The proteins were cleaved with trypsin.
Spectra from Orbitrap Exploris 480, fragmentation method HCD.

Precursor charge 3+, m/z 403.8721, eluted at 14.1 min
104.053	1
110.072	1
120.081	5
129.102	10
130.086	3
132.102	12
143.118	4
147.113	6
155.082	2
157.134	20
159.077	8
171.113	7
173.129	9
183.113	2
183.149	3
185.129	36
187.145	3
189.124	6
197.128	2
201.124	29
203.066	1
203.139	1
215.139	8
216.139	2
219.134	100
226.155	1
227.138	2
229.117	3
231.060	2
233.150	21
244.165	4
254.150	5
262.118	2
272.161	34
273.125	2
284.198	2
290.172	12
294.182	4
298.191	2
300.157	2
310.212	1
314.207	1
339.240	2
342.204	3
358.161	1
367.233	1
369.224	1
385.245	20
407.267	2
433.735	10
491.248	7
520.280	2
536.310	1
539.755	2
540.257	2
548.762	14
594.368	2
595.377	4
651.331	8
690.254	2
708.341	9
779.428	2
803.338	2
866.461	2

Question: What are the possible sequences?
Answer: {"LDDSKDELFK": "99%"}

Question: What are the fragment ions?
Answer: imm(F) = 120.081 | y1-H2O = 129.102 | y1-NH3 = 130.086 | y1 = 147.113 | a2 = 201.124 | b2 = 229.117 | y2 = 294.182 | int. DEL = 358.161 | y3 = 407.267 | y7²⁺ = 433.735 | y8²⁺ = 491.248 | y4 = 536.310 | y9-H2O²⁺ = 539.755 | y9²⁺ = 548.762 | y5 = 651.331 | y6 = 779.428 | b7 = 803.338 | y7 = 866.461

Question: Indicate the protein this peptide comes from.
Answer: Large ribosomal subunit protein uL29 (rpmC, A0A1M6G8I7, Desulfofundulus thermosubterraneus), residues 18 to 27.

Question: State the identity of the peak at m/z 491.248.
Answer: m/z 491.248 is assigned as y8²⁺, that is, the last 8 residues (DSKDELFK), charge 2+.

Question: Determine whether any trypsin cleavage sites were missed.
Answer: The enzyme failed to cut after K5, giving a count of 1.

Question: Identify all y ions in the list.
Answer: y1, y2, y3, y4, y5, y6, y7, y8 and y9.